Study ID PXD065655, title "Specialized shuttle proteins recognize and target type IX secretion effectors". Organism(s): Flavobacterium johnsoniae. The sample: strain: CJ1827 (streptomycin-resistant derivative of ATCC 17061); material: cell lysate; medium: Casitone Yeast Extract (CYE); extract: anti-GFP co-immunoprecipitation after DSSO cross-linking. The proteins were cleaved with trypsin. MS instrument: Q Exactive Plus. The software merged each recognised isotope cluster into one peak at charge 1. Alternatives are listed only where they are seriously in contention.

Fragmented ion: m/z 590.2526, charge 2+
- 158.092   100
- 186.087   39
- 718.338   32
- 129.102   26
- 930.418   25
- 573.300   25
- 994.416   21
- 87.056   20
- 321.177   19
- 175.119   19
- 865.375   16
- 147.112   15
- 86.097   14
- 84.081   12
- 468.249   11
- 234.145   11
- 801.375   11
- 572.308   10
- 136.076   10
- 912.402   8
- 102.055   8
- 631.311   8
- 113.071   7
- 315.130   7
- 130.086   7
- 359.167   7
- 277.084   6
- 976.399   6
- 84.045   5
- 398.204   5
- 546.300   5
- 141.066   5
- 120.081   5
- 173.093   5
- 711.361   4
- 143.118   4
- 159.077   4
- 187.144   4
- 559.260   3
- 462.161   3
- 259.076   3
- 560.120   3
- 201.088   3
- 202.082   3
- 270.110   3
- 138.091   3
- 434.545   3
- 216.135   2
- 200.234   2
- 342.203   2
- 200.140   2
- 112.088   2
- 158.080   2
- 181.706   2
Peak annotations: y1+ +K = 147.112 | y2+ +S = 234.145 | y3+ +S = 321.177 | y4+ +F = 468.249 | y5+ +Y = 631.311 | y6+ +S = 718.338 | y7+ +M(+15.99) = 865.375 | y8+ +E = 994.416 | b2+ +(+57.02)-GA = 186.087 | b3+ +E = 315.130 | b4+ +M(+15.99) = 462.161 | y1-H2O+ = 129.102 | y1-NH3+ = 130.086 | y2-H2O+ = 216.135 | y7-CH4SO+ = 801.375 | y8-CH4SO+ = 930.418 | y8-H2O+ = 976.399 | a1+ = 87.056 | a2+ = 158.092 | AE-CO internal = 173.093 | AE internal = 201.088 | EM(+15.99)-H2O internal = 259.076 | EM(+15.99) internal = 277.084 | imm(E-H2O) = 84.045 | imm(K-NH3) = 84.081 | imm(E) = 102.055 | imm(F) = 120.081 | imm(Y) = 136.076
Candidates:
1. (+57.02)-GAEM(+15.99)SYFSSK (prob. 0.65)
Measured neutral mass: 1178.491 Da